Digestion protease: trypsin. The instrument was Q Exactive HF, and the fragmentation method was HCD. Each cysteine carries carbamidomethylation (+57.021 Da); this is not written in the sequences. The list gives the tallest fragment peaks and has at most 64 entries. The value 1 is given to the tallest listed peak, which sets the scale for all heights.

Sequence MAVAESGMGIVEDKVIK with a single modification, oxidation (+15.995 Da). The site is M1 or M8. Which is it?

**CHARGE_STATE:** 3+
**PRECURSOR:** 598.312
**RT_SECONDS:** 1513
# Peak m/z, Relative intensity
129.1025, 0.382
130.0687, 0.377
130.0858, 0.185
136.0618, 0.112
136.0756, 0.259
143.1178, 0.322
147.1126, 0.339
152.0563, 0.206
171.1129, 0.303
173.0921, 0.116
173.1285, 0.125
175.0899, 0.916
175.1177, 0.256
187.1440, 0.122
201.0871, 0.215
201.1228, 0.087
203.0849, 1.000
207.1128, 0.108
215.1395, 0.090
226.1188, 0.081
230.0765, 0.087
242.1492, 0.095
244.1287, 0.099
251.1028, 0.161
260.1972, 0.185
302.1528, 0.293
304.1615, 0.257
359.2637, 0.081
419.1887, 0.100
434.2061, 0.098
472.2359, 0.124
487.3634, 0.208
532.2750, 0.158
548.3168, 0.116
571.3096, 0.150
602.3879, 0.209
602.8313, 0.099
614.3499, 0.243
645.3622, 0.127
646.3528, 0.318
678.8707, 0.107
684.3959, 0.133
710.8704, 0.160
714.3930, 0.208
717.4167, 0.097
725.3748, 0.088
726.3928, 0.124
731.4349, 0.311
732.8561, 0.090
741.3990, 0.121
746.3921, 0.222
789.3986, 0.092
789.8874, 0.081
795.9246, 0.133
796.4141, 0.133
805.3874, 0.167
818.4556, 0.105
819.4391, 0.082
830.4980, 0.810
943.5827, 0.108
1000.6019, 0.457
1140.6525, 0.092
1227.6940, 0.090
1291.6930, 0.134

b2 at 203.0849, b3 at 302.1528 and y12 2+ at 646.3528 can be explained by M8 but not by M1. The residue carrying it is M8: MAVAESGM(ox)GIVEDKVIK.

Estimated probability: 0.99
Annotation:
203.0849: b2
175.0899: a2
830.4980: y7
1000.6019: y9
129.1025: y1-H2O
147.1126: y1
143.1178: internal AV-CO
646.3528: y12 2+
731.4349: y6
171.1129: internal AV
302.1528: b3
614.3499: y12-CH4SO 2+
746.3921: y14 2+
201.0871: internal AE
602.3879: y5
714.3930: y14-CH4SO 2+
487.3634: y4
260.1972: y2
130.0858: y1-NH3
710.8704: y13 2+
1291.6930: y12
795.9246: y15 2+
173.0921: internal AE-CO
943.5827: y8
678.8707: y13-CH4SO 2+
602.8313: y11 2+
244.1287: internal DK
242.1492: internal AVA
1227.6940: y12-CH4SO
359.2637: y3